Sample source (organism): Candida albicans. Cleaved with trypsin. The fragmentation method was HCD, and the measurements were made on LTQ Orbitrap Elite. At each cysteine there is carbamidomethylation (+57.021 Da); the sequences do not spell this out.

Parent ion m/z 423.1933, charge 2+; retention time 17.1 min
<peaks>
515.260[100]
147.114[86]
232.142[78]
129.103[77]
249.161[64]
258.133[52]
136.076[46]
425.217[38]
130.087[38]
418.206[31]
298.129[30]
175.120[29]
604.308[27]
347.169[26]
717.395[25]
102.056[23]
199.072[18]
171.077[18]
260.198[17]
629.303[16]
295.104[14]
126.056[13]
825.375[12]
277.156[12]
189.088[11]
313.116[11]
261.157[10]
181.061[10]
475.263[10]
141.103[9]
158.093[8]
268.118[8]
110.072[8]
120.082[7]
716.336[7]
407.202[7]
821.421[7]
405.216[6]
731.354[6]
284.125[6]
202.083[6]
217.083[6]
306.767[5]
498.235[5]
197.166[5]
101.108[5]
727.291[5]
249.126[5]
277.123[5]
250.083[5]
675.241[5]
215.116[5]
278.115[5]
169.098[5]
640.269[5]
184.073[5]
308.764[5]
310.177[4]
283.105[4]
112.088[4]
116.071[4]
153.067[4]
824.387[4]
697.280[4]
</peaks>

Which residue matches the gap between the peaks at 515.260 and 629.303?
That is a gap of 114.043, so it matches asparagine (N) (residue mass 114.043).

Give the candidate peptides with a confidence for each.
- ESNPADGR (confidence 99%)

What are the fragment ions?
- a1, 102.056
- imm(R-NH3), 112.088
- y1-NH3, 158.093
- y1, 175.120
- a2, 189.088
- b2-H2O, 199.072
- y2-NH3, 215.116
- b2, 217.083
- y2, 232.142
- y5-H2O++, 249.126
- y5++, 258.133
- internal PAD, 284.125
- b3-H2O, 313.116
- y3, 347.169
- y4, 418.206
- y5-NH3, 498.235
- y5, 515.260
- y6, 629.303
- y7, 716.336

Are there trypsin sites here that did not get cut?
None present.

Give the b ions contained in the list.
b2.

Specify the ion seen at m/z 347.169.
The m/z 347.169 peak is y3, meaning the last 3 residues (DGR), charge 1+.